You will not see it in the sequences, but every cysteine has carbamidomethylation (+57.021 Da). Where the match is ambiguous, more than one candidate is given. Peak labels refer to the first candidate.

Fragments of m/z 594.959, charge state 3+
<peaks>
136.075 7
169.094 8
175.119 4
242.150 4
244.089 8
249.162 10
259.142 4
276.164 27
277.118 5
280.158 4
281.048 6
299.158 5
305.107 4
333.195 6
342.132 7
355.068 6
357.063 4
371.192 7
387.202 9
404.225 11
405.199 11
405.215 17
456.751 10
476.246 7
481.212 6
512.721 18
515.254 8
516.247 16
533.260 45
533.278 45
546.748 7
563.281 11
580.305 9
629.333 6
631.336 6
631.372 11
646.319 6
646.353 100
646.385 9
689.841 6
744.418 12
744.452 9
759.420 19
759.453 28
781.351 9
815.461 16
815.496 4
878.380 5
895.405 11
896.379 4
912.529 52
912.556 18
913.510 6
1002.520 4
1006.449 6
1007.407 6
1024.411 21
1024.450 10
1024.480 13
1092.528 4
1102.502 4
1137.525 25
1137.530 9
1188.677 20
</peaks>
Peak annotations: 175.119 is y1, 533.260 is y4, 646.353 is y5, 759.420 is y6, 1002.520 is y8, 276.164 is b2, 405.215 is b3, 476.246 is b4, 563.281 is b5, 781.351 is b6, 895.405 is b7, 1024.450 is b8, 512.721 is b8²⁺, 1137.525 is b9, 689.841 is b11²⁺, 515.254 is y4-H2O, 516.247 is y4-NH3, 629.333 is y5-NH3, 259.142 is b2-NH3, 387.202 is b3-H2O, 878.380 is b7-NH3, 1006.449 is b8-H2O, 1007.407 is b8-NH3, 242.150 is internal-LQ, 244.089 is internal-NE, 277.118 is internal-FE, 371.192 is internal-LQE
Suggested sequence: KFEASW[+31.9898]NELLQETR, probability 90%
Explained intensity: 49%
Observed mass: 1781.855 Da
Residues whose order the peaks leave open: K1-F2, E12-T13

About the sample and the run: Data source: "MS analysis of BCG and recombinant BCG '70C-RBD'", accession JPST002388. Recorded for this sample: organism: Mycobacterium bovis BCG; medium: Sauton medium; extract: SDS-PAGE gel band, in-gel trypsin digest. Proteins were subjected to digestion with trypsin. Spectra from TripleTOF 5600.